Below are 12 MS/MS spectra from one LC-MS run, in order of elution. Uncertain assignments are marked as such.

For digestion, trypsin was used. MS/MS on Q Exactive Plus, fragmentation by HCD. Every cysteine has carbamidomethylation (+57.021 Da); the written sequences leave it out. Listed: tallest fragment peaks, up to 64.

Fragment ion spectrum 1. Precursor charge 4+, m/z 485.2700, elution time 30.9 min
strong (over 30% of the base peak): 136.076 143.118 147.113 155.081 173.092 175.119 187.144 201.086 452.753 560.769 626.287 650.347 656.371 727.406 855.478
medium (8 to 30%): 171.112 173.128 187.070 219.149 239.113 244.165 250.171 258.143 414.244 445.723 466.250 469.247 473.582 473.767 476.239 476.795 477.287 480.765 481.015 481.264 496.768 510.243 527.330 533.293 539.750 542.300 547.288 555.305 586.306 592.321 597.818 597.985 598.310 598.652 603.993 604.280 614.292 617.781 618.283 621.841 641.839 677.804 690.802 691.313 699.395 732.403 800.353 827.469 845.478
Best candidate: LRGSLQ(deam)AQHTLATRGAEK, 99%
Fragment assignments:
| m/z | ion |
|---|---|
| 147.113 | y1 |
| 732.403 | y7 |
| 845.478 | y8 |
| 473.767 | y9++ |
| 542.300 | y10++ |
| 641.839 | y12++ |
| 414.244 | b4 |
| 527.330 | b5 |
| 656.371 | b6 |
| 727.406 | b7 |
| 855.478 | b8 |
| 496.768 | b9++ |
| 547.288 | b10++ |
| 597.985 | b17+++ |
| 258.143 | y2-H2O |
| 827.469 | y8-H2O |
| 533.293 | y10-H2O++ |
| 597.818 | y11-NH3++ |
| 480.765 | prec-H2O++++ |
| 481.015 | prec-NH3++++ |
| 481.264 | prec-NH3++++ M+1 |

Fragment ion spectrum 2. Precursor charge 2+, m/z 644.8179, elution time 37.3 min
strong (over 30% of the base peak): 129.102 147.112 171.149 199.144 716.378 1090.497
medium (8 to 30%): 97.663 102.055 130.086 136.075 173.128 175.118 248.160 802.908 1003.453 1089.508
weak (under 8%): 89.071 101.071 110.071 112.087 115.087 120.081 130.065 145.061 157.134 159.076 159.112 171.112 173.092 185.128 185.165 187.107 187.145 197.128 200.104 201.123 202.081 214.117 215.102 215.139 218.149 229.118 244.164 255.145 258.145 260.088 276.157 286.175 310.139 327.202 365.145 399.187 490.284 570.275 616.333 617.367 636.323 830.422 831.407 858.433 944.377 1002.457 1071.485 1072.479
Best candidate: VVSGDN(deam)PETLEK, 95%
Fragment assignments:
| m/z | ion |
|---|---|
| 147.112 | y1 |
| 276.157 | y2 |
| 490.284 | y4 |
| 716.378 | y6 |
| 831.407 | y7 |
| 1003.453 | y9 |
| 1090.497 | y10 |
| 199.144 | b2 |
| 286.175 | b3 |
| 129.102 | y1-H2O |
| 130.086 | y1-NH3 |
| 258.145 | y2-H2O |
| 1072.479 | y10-H2O |
| 171.149 | a2 |
| 145.061 | SG internal |
| 159.112 | VS-CO internal |
| 187.107 | VS internal |
| 187.145 | TL-CO internal |
| 197.128 | TL-H2O internal |
| 215.139 | TL internal |
| 260.088 | SGD internal |
| 570.275 | PETLE internal |
| 102.055 | immonium E |

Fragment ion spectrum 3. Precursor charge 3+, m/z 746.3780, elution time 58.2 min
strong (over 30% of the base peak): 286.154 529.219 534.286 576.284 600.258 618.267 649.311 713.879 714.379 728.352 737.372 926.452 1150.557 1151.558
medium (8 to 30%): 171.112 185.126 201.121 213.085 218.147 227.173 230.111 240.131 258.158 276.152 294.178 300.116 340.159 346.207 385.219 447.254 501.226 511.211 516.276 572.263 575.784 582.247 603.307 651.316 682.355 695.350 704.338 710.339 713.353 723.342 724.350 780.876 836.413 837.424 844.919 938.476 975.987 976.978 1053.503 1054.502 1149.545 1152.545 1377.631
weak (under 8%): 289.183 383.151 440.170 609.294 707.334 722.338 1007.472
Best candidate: VWVYKGDTLGRGEAPETTEK at M+1, 85%; anything else, 15%
Fragment assignments:
| m/z | ion |
|---|---|
| 276.152 | y2 |
| 704.338 | y6 |
| 780.876 | y15++ |
| 844.919 | y16++ |
| 926.452 | y17++ |
| 975.987 | y18++ |
| 286.154 | b2 |
| 385.219 | b3 |
| 836.413 | y16-NH3++ |
| 258.158 | a2 |

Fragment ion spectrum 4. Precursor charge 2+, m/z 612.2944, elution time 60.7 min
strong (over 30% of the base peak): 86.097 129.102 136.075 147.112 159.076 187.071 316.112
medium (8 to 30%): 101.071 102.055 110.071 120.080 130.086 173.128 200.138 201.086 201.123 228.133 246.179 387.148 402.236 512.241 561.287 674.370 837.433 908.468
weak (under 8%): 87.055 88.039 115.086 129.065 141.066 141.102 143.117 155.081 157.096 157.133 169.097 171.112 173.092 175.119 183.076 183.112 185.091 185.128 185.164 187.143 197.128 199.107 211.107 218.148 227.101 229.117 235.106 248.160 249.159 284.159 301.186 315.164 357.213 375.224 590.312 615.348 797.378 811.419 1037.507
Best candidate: not identified

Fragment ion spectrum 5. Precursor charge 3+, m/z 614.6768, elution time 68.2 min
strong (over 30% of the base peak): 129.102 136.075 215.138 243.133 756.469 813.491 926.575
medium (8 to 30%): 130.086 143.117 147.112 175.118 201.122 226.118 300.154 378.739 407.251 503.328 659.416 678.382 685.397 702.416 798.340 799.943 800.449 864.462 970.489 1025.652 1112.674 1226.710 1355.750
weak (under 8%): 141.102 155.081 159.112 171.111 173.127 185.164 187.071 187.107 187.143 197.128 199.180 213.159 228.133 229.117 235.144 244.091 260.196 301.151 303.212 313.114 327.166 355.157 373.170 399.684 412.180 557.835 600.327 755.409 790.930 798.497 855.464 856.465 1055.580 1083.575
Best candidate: IEGSVENSVLGPGVTVRK at M+1, 99%
Fragment assignments:
| m/z | ion |
|---|---|
| 147.112 | y1 |
| 303.212 | y2 |
| 503.328 | y4 |
| 659.416 | y6 |
| 756.469 | y7 |
| 378.739 | y7++ |
| 813.491 | y8 |
| 407.251 | y8++ |
| 926.575 | y9 |
| 1112.674 | y11 |
| 1226.710 | y12 |
| 1355.750 | y13 |
| 678.382 | y13++ |
| 799.943 | y16++ |
| 864.462 | y17++ |
| 243.133 | b2 |
| 300.154 | b3 |
| 129.102 | y1-H2O |
| 130.086 | y1-NH3 |
| 855.464 | y17-H2O++ |
| 215.138 | a2 |
| 143.117 | LG-CO internal |
| 155.081 | GP internal |
| 159.112 | SV-CO internal |
| 171.111 | LG internal |
| 173.127 | VT-CO internal |
| 185.164 | VL-CO internal |
| 187.071 | EG internal |
| 187.107 | SV internal |
| 201.122 | VT internal |
| 213.159 | VL internal |
| 229.117 | VE internal |
| 244.091 | EN internal |
| 301.151 | NSV internal |
| 373.170 | EGSV internal |
| 800.449 | y16++ M+1 |

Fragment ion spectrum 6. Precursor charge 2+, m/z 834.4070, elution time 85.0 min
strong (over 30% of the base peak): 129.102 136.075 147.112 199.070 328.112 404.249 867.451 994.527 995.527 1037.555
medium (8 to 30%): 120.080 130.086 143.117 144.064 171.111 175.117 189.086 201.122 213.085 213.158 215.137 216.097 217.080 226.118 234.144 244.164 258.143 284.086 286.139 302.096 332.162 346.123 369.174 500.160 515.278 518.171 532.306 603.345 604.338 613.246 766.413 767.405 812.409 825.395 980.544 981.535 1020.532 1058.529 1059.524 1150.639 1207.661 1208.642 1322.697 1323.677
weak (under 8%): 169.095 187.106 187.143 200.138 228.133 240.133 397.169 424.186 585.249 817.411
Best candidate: N(deam)TEDGIGLTYAQGLSK, 99%
Fragment assignments:
| m/z | ion |
|---|---|
| 147.112 | y1 |
| 234.144 | y2 |
| 404.249 | y4 |
| 532.306 | y5 |
| 603.345 | y6 |
| 766.413 | y7 |
| 867.451 | y8 |
| 980.544 | y9 |
| 1037.555 | y10 |
| 1150.639 | y11 |
| 1207.661 | y12 |
| 604.338 | y12++ |
| 1322.697 | y13 |
| 217.080 | b2 |
| 346.123 | b3 |
| 518.171 | b5 |
| 129.102 | y1-H2O |
| 130.086 | y1-NH3 |
| 515.278 | y5-NH3 |
| 1020.532 | y10-NH3 |
| 199.070 | b2-H2O |
| 328.112 | b3-H2O |
| 500.160 | b5-H2O |
| 613.246 | b6-H2O |
| 189.086 | a2 |
| 825.395 | prec-H2O++ |
| 143.117 | GI-CO internal |
| 171.111 | GI internal |
| 187.143 | LT-CO internal |
| 201.122 | LS internal |
| 215.137 | LT internal |
| 228.133 | GIG internal |
| 240.133 | GLS-H2O internal |
| 258.143 | GLS internal |
| 284.086 | EDG-H2O internal |
| 286.139 | DGI internal |
| 302.096 | EDG internal |
| 136.075 | immonium Y |

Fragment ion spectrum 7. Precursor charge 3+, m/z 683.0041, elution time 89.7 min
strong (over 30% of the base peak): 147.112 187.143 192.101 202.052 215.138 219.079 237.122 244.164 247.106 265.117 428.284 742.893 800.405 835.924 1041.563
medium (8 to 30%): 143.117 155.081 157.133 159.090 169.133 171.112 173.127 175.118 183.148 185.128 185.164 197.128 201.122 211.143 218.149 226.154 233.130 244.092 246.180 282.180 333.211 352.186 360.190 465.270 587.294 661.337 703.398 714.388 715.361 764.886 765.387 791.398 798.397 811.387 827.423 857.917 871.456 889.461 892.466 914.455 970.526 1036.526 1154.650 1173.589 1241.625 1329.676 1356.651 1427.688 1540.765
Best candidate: AM(ox)IDAGAAGVHFEDQLASVK at M+1, 99%
Fragment assignments:
| m/z | ion |
|---|---|
| 147.112 | y1 |
| 246.180 | y2 |
| 333.211 | y3 |
| 889.461 | y8 |
| 1036.526 | y9 |
| 1173.589 | y10 |
| 587.294 | y10++ |
| 1329.676 | y12 |
| 764.886 | y15++ |
| 800.405 | y16++ |
| 857.917 | y17++ |
| 914.455 | y18++ |
| 219.079 | b2 |
| 871.456 | y8-H2O |
| 791.398 | y16-H2O++ |
| 155.081 | b2-CH4SO |
| 661.337 | prec-CH4SO+++ |
| 244.092 | DAG internal |
| 765.387 | y15++ M+1 |

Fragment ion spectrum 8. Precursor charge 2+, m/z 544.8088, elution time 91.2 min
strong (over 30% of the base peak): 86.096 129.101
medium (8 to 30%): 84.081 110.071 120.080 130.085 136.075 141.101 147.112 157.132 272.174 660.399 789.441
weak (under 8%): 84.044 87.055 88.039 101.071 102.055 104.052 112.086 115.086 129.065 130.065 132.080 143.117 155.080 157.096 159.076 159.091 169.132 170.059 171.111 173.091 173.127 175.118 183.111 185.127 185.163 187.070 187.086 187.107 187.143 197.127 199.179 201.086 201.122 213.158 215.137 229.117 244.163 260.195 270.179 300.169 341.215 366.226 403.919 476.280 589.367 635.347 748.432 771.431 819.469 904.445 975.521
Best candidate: LWQ(deam)AITLSR, 99%
Fragment assignments:
| m/z | ion |
|---|---|
| 175.118 | y1 |
| 476.280 | y4 |
| 589.367 | y5 |
| 660.399 | y6 |
| 789.441 | y7 |
| 975.521 | y8 |
| 300.169 | b2 |
| 771.431 | y7-H2O |
| 272.174 | a2 |
| 86.096 | immonium L/I |
| 112.086 | immonium R-NH3 |
| 159.091 | immonium W |

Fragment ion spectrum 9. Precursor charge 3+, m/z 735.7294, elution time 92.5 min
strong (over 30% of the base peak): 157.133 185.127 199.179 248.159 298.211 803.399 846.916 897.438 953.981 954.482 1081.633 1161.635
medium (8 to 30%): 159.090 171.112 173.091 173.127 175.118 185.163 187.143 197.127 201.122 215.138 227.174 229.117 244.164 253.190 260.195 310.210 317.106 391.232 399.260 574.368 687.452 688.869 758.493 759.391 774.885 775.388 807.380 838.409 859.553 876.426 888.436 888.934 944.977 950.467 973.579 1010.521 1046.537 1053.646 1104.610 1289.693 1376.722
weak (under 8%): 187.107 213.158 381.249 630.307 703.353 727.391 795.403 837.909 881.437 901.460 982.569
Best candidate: IAILTSGGDSQGMNTAIRAVTK at M+1, 99%
Fragment assignments:
| m/z | ion |
|---|---|
| 248.159 | y2 |
| 574.368 | y5 |
| 687.452 | y6 |
| 758.493 | y7 |
| 973.579 | y9 |
| 1104.610 | y10 |
| 1161.635 | y11 |
| 1289.693 | y12 |
| 1376.722 | y13 |
| 688.869 | y13++ |
| 774.885 | y15++ |
| 803.399 | y16++ |
| 846.916 | y17++ |
| 897.438 | y18++ |
| 953.981 | y19++ |
| 1010.521 | y20++ |
| 185.127 | b2 |
| 298.211 | b3 |
| 201.122 | y4-NH3++ |
| 837.909 | y17-H2O++ |
| 838.409 | y17-NH3++ |
| 888.436 | y18-H2O++ |
| 888.934 | y18-NH3++ |
| 944.977 | y19-H2O++ |
| 157.133 | a2 |
| 171.112 | AV internal |
| 173.091 | TA internal |
| 187.143 | LT-CO internal |
| 197.127 | LT-H2O internal |
| 199.179 | IL-CO internal |
| 215.138 | LT internal |
| 227.174 | IL internal |
| 317.106 | SGGD internal |
| 399.260 | AILT internal |
| 775.388 | y15++ M+1 |
| 954.482 | y19++ M+1 |

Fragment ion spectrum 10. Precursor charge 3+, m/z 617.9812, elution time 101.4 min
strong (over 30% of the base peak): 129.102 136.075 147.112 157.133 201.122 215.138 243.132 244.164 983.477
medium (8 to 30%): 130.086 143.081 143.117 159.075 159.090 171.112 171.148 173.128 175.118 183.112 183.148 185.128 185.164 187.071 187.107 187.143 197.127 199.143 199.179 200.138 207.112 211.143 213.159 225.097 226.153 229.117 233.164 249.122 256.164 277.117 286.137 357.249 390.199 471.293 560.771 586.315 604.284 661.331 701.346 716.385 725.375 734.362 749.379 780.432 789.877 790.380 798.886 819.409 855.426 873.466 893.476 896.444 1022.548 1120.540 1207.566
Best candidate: AAIEFLSHSFYN(deam)NLPK, 90%; AAIEFLSHSFYNN(deam)LPK, 5%
Fragment assignments for the first candidate:
| m/z | ion |
|---|---|
| 147.112 | y1 |
| 244.164 | y2 |
| 357.249 | y3 |
| 471.293 | y4 |
| 586.315 | y5 |
| 749.379 | y6 |
| 896.444 | y7 |
| 983.477 | y8 |
| 1120.540 | y9 |
| 560.771 | y9++ |
| 1207.566 | y10 |
| 604.284 | y10++ |
| 734.362 | y12++ |
| 798.886 | y13++ |
| 855.426 | y14++ |
| 143.081 | b2 |
| 256.164 | b3 |
| 129.102 | y1-H2O |
| 130.086 | y1-NH3 |
| 226.153 | y2-H2O |
| 789.877 | y13-H2O++ |
| 157.133 | AI-CO internal |
| 173.128 | LS-CO internal |
| 183.112 | LS-H2O internal |
| 183.148 | LP-CO internal |
| 185.128 | AI internal |
| 201.122 | LS internal |
| 211.143 | LP internal |
| 215.138 | IE-CO internal |
| 225.097 | SH internal |
| 243.132 | IE internal |
| 249.122 | EF-CO internal |
| 277.117 | EF internal |
| 390.199 | IEF internal |
| 136.075 | immonium Y |
| 790.380 | y13-H2O++ M+1 |

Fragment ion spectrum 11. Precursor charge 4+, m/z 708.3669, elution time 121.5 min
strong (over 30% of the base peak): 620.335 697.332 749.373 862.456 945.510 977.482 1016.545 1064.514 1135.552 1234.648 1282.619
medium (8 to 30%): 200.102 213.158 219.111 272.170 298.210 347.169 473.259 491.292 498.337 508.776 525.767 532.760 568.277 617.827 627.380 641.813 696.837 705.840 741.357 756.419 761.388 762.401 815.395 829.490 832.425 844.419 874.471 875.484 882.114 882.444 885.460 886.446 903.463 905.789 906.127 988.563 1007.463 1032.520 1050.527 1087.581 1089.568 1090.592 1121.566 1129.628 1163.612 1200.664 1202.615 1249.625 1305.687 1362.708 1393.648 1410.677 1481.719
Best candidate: IALAQYRELAAFAQFASDLEESTRK at M+2, 85%; IALAQYREALAFAQFASDLEESTRK at M+2, 5%
Fragment assignments for the first candidate:
| m/z | ion |
|---|---|
| 491.292 | y4 |
| 620.335 | y5 |
| 749.373 | y6 |
| 862.456 | y7 |
| 977.482 | y8 |
| 1064.514 | y9 |
| 532.760 | y9++ |
| 1135.552 | y10 |
| 568.277 | y10++ |
| 1282.619 | y11 |
| 641.813 | y11++ |
| 1410.677 | y12 |
| 705.840 | y12++ |
| 1481.719 | y13 |
| 741.357 | y13++ |
| 844.419 | y22+++ |
| 882.114 | y23+++ |
| 905.789 | y24+++ |
| 298.210 | b3 |
| 945.510 | b8 |
| 473.259 | b8++ |
| 1129.628 | b10 |
| 1200.664 | b11 |
| 1393.648 | y12-NH3 |
| 696.837 | y12-H2O++ |
| 697.332 | y12-NH3++ |
| 200.102 | AQ internal |
| 219.111 | AF internal |
| 347.169 | FAQ internal |
| 882.444 | y23+++ M+1 |
| 906.127 | y24+++ M+1 |

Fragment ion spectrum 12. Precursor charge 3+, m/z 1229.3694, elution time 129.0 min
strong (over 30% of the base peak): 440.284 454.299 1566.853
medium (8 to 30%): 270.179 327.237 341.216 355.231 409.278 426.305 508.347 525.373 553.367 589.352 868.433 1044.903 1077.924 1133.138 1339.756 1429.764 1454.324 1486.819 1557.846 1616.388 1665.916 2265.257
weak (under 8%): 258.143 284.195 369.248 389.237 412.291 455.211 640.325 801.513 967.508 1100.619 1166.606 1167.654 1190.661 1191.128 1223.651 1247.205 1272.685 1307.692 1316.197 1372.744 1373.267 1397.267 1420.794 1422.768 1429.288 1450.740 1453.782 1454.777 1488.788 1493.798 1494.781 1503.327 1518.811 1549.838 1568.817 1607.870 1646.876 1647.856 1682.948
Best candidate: AIGLVVPELN(deam)GKLDGAAQRVPVPTGSLTELVSILEK at M+1, 90%
Fragment assignments:
| m/z | ion |
|---|---|
| 389.237 | y3 |
| 589.352 | y5 |
| 1486.819 | y14 |
| 1682.948 | y16 |
| 2265.257 | y22 |
| 1133.138 | y22++ |
| 1190.661 | y23++ |
| 1247.205 | y24++ |
| 1339.756 | y26++ |
| 1397.267 | y27++ |
| 1566.853 | y30++ |
| 1616.388 | y31++ |
| 1665.916 | y32++ |
| 1167.654 | y34+++ |
| 355.231 | b4 |
| 454.299 | b5 |
| 553.367 | b6 |
| 1420.794 | b14 |
| 258.143 | y2-H2O |
| 1372.744 | y13-NH3 |
| 1557.846 | y30-H2O++ |
| 1607.870 | y31-NH3++ |
| 327.237 | a4 |
| 426.305 | a5 |
| 525.373 | a6 |
| 270.179 | GLV internal |
| 284.195 | IGL internal |
| 369.248 | GLVV internal |
| 409.278 | LVVP internal |
| 455.211 | PELN(deam) internal |
| 640.325 | PELN(deam)GK internal |